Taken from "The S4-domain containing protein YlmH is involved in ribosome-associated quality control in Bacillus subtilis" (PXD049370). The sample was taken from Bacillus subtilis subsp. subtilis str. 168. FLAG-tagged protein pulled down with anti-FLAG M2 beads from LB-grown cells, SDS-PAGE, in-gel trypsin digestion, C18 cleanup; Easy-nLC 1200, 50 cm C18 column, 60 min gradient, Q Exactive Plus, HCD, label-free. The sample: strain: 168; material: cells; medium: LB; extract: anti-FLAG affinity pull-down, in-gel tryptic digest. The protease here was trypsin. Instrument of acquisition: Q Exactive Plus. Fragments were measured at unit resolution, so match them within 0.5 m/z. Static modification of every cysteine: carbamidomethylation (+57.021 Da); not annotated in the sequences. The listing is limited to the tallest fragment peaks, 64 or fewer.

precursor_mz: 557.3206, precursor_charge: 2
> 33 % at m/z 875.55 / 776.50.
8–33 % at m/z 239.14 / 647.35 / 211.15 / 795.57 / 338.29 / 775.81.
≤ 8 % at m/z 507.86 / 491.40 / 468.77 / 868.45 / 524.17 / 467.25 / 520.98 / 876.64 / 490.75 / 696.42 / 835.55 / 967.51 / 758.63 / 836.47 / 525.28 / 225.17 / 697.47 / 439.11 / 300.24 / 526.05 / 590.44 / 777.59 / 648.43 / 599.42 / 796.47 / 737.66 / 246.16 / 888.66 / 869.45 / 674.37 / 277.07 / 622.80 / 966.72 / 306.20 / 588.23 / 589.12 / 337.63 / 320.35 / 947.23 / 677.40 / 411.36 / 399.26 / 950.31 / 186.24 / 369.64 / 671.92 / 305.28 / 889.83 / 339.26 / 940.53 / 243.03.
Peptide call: (+26.02)-VLVEGVNMVK - 0.70
Measured neutral mass: 1112.627 Da
Interpreted peaks: 211.15 is a2; 239.14 is b2; 246.16 is y2; 338.29 is b3; 467.25 is b4; 491.40 is y4; 524.17 is b5; 590.44 is y5; 647.35 is y6; 648.43 is y6 M+1; 776.50 is y7; 777.59 is y7 M+1; 868.45 is b8; 869.45 is b8 M+1; 875.55 is y8; 876.64 is y8 M+1; 967.51 is b9